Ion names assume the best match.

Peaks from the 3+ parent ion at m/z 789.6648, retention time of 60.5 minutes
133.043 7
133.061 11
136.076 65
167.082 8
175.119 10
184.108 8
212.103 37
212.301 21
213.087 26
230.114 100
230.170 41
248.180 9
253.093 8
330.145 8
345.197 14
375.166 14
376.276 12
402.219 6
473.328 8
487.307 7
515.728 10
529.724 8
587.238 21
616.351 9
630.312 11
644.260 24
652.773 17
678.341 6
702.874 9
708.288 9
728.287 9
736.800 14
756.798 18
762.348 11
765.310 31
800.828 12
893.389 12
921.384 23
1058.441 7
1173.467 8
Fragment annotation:
y2: 230.114
Y immonium: 136.076
cleaved tag: 230.170
y2-H2O: 212.103
b12++: 765.310
y2-NH3: 213.087
b9++: 644.260
b6: 921.384
b8++: 587.238
b12-NH3++: 756.798
b1: 345.197
y3-H2O: 375.166
b11++: 736.800
a6: 893.389
b13++: 800.828
b4: 630.312
y1: 133.061
b10++: 708.288
b11-NH3++: 728.287
b7++: 529.724
b8: 1173.467
internal HD: 253.093
b7: 1058.441
C(cam) immonium: 133.043
b2: 402.219
Ranked matches:
1. [TMT6plex]-DGPMC[Carbamidomethyl]MHDNQGGAPNYYPN, confident
Mods: a TMT 6/10/11-plex tag on the N-terminus and carbamidomethylation on C5 | Molecular formula: C96[13C]4H144N27[15N]O33S3 | Mass error: +0.4 ppm | Matched intensity: 78% | Backbone bonds with an ion: 13 of 18 | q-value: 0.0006 | Measured neutral mass: 2365.973 Da | Specificity: one end was not made by the enzyme

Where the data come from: Sample origin: Mus musculus. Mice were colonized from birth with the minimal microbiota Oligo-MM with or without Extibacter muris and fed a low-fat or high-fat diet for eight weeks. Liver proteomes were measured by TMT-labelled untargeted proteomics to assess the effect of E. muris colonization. Experimental condition: material: liver. The protease used was trypsin. Spectrometer: Q Exactive HF.